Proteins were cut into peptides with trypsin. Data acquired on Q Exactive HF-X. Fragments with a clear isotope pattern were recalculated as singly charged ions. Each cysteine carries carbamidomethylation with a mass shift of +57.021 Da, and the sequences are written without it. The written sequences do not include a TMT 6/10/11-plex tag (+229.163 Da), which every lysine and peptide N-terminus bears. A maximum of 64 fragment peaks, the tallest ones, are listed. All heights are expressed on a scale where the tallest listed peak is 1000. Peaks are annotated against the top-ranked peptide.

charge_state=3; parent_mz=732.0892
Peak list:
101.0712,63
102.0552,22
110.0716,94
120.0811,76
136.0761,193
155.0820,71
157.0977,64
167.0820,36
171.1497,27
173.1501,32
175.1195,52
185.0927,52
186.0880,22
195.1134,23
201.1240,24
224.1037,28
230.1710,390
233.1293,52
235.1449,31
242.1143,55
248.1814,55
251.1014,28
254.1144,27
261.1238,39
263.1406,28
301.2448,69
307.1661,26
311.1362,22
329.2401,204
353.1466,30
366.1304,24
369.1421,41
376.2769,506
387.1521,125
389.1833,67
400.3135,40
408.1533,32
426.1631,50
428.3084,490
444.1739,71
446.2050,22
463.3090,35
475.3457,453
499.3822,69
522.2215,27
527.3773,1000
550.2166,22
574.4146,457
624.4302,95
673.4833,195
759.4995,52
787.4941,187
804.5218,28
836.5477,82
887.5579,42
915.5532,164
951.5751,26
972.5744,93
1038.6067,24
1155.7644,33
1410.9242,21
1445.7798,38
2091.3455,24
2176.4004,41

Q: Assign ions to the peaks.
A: b3 at 527.3773 | y1 at 376.2769 | b2 at 428.3084 | y3 at 574.4146 | y2 at 475.3457 | tag ion at 230.1710 | b1 at 329.2401 | y4 at 673.4833 | immonium Y at 136.0761 | b5 at 787.4941 | b6 at 915.5532 | PSSD internal at 387.1521 | b4 at 624.4302 | b7 at 972.5744 | y5 at 836.5477 | GP internal at 155.0820 | a3 at 499.3822 | a1 at 301.2448 | PYQ internal at 389.1833 | PS-CO internal at 157.0977 | immonium Q at 101.0712 | GPS internal at 242.1143 | PS internal at 185.0927 | PY-CO internal at 233.1293 | a5 at 759.4995 | a6 at 887.5579 | a2 at 400.3135 | PY internal at 261.1238 | PS-H2O internal at 167.0820 | YV-CO internal at 235.1449 | YV internal at 263.1406 | GPS-H2O internal at 224.1037 | y6 at 951.5751 | SDY internal at 366.1304 | y7 at 1038.6067 | QG internal at 186.0880 | PSSDY internal at 550.2166 | PYQG internal at 446.2050

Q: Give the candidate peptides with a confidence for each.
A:
- VVVPYQGPSSDYVVVK - 99%

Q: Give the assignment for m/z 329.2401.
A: Peak at m/z 329.2401, assigned b1: the first residue (V), charge 1+.

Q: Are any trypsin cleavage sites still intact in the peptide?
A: None present.

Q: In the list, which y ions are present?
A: y1, y2, y3, y4, y5, y6 and y7.

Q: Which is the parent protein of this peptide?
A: Sortilin-related receptor (SORL1, Q92673), residues 1911 to 1926.